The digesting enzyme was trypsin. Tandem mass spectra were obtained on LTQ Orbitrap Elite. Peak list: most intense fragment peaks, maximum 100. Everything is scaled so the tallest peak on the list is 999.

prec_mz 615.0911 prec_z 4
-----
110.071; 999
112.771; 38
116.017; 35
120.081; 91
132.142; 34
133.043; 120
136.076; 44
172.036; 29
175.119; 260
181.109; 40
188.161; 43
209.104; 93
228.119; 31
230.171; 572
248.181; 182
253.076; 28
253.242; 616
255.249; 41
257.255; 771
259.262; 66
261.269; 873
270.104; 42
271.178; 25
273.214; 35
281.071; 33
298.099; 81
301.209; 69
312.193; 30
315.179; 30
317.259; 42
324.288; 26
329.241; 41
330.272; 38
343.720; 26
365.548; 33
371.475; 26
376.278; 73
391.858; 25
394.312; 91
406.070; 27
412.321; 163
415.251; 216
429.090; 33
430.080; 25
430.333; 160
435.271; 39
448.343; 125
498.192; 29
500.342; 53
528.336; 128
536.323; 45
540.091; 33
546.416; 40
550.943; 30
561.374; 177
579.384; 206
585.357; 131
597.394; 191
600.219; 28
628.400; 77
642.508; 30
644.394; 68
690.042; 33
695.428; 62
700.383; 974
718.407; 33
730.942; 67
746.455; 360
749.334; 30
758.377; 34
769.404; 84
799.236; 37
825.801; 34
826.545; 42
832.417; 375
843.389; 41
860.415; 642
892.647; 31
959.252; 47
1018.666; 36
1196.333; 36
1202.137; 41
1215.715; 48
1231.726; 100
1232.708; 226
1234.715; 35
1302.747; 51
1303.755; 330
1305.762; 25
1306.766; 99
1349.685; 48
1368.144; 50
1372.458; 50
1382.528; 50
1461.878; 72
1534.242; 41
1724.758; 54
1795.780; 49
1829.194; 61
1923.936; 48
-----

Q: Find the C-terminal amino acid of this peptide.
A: R, arginine.

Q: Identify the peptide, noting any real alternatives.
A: [+229.1629]-ANIGDC[+57.0215]HATGQK[+229.1629]PLTFLR (prob. 99%)

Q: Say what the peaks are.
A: {"110.071": "immonium H", "120.081": "immonium F", "133.043": "immonium C(cam)", "175.119": "y1", "230.171": "cleaved tag", "271.178": "y2-NH3", "273.214": "a1", "301.209": "b1", "312.193": "PLT internal", "415.251": "b2", "435.271": "y3", "500.342": "a3", "528.336": "b3", "536.323": "y4", "585.357": "b4", "644.394": "TGQK[+229.1629] internal", "695.428": "y10++", "700.383": "b5", "730.942": "y11++", "746.455": "y6", "832.417": "a6", "843.389": "b6-NH3", "860.415": "b6"}

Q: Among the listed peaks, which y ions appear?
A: y1, y3, y4, y6, y10 and y11.

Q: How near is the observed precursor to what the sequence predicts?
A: By calculation the m/z is 615.0914, which means an error of -0.4 ppm.

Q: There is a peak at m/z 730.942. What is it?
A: m/z: 730.942 | Ion: y11++ | Description: the last 11 residues (ATGQKPLTFLR), charge 2+